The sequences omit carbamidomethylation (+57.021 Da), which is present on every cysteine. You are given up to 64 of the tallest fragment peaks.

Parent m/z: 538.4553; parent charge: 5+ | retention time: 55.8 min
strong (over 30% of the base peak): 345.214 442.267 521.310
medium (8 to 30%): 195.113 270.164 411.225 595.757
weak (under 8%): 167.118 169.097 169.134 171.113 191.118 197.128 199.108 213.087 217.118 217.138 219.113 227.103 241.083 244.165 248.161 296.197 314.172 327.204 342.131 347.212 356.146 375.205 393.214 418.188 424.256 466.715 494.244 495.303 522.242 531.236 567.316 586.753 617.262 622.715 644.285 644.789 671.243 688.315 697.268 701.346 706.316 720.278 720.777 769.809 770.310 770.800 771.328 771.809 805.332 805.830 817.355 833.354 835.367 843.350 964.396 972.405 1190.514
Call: none found
Neutral mass: 2687.240 Da

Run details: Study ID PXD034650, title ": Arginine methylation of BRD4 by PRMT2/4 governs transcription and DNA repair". Sample origin: Homo sapiens. Conditions of this sample: strain: HEK293T; material: Myc-BRD4 immunoprecipitate gel band; genotype: overexpression of Myc-BRD4. Digested with trypsin. MS/MS on Orbitrap Fusion Lumos, fragmentation by HCD.